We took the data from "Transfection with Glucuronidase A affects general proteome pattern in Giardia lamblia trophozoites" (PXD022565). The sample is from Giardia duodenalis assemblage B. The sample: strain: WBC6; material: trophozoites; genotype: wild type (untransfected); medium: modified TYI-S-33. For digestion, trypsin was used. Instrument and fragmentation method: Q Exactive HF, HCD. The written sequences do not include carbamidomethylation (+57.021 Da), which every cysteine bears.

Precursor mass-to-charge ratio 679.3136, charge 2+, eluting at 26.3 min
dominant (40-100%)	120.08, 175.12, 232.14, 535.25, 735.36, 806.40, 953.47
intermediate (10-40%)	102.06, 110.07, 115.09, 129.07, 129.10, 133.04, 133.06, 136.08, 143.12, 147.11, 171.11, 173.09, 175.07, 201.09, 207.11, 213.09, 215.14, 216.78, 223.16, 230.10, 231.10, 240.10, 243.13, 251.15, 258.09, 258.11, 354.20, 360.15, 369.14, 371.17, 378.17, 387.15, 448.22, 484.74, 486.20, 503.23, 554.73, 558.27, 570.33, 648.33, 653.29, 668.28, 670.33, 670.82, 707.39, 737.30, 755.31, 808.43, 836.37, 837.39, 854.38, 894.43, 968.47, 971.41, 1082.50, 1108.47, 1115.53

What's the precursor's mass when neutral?
M = (m/z − 1.00728) × 2 = 1356.613 Da.

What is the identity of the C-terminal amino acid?
Arginine (R)

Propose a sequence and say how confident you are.
SSTEFASISTDGR
How sure: 99%

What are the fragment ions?
102.06 immonium E, 120.08 immonium F, 175.07 b2, 175.12 y1, 213.09 int(TE-H2O), 231.10 int(TE), 232.14 y2, 258.11 b3-H2O, 360.15 int(TEF-H2O), 378.17 int(TEF), 387.15 b4-H2O, 535.25 y5, 648.33 y6, 735.36 y7, 806.40 y8, 953.47 y9, 1082.50 y10, 1108.47 b11-H2O